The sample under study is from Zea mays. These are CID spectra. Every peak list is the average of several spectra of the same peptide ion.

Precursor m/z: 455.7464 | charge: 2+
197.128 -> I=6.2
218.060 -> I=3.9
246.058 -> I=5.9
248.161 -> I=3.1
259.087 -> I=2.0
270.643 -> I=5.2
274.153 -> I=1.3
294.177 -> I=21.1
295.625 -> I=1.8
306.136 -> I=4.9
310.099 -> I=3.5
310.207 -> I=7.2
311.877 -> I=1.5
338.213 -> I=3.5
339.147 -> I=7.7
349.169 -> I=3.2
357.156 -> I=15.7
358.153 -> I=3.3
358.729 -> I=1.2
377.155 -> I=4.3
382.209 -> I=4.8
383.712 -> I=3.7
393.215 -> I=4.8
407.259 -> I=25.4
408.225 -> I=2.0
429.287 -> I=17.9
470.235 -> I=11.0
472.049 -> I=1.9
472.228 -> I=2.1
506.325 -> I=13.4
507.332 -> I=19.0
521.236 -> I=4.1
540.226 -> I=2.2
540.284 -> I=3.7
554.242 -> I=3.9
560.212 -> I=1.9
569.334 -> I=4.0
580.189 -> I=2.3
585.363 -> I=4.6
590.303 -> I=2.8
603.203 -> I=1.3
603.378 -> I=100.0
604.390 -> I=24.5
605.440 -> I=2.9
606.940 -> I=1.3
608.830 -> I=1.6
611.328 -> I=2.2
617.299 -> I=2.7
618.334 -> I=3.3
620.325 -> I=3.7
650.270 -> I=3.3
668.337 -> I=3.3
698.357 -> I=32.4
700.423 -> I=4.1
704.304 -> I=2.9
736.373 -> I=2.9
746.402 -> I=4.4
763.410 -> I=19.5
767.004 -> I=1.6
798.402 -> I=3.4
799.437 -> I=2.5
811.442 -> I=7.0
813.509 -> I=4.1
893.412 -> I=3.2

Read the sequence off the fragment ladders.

The precursor has m/z 455.7464 and charge 2+, which gives a neutral mass of 909.478 Da.

y ladder as read from the C-terminus, with water plus a proton (19.018) as the base:
y2 294.177: +275.159 = possibly F + K (order not shown)
y3 407.259: +113.082 = L/I
y4 506.325: +99.066 = V
y5 603.378: +97.053 = P
y? 763.410: +160.032 = possibly C + G (order not shown)
Beyond the last y ion, up to the whole peptide (MH+): 147.08 = F

So far the sequence reads F<160.032>PVL<275.159>, with masses in place of the unread parts. L = Leu or Ile.

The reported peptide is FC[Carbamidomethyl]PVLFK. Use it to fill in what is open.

- C[Carbamidomethyl]: calculated 160.031, observed 160.032
- FK: calculated 275.163, observed 275.159
The whole peptide comes to 909.478 Da, against 909.478 measured.

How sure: high, 99%
Annotation: {"internal PV": 197.128, "y2": 294.177, "internal PVL": 310.207, "internal C[Carbamidomethyl]PV": 357.156, "a3": 377.155, "y6++": 382.209, "y3": 407.259, "internal C[Carbamidomethyl]PVL": 470.235, "y4": 506.325, "y5": 603.378, "y5 M+1": 604.390, "b5": 617.299, "y6": 763.410}